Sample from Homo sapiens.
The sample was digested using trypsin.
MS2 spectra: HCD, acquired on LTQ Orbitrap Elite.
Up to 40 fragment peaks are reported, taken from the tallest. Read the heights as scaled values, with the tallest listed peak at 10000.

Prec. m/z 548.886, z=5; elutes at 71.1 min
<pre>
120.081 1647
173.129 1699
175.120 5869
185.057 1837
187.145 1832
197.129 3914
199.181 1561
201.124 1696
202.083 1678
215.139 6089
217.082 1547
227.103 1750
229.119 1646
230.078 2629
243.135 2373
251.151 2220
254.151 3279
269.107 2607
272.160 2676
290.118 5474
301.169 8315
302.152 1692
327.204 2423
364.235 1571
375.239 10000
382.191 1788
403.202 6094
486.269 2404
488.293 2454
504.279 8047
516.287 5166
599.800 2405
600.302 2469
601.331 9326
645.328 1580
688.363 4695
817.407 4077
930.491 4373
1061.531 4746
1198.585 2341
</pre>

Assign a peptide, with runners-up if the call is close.
ITGMLLEIDNSELLHMLESPESLR (prob. 0.99)

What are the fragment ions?
175.120 [y1], 375.239 [y3], 504.279 [y4], 601.331 [y5], 301.169 [y5²⁺], 688.363 [y6], 817.407 [y7], 930.491 [y8], 1061.531 [y9], 1198.585 [y10], 599.800 [y10²⁺], 215.139 [b2], 272.160 [b3], 403.202 [b4], 516.287 [b5], 486.269 [y4-H2O], 197.129 [b2-H2O], 254.151 [b3-H2O], 187.145 [a2], 488.293 [a5], 173.129 [internal SL-CO], 201.124 [internal SL], 202.083 [internal NS], 217.082 [internal SE], 227.103 [internal PE], 229.119 [internal ID], 230.078 [internal DN], 243.135 [internal LE], 251.151 [internal LH], 269.107 [internal HM], 290.118 [internal TGM], 302.152 [internal GML], 364.235 [internal LLH], 382.191 [internal LHM], 600.302 [y10²⁺ 13C]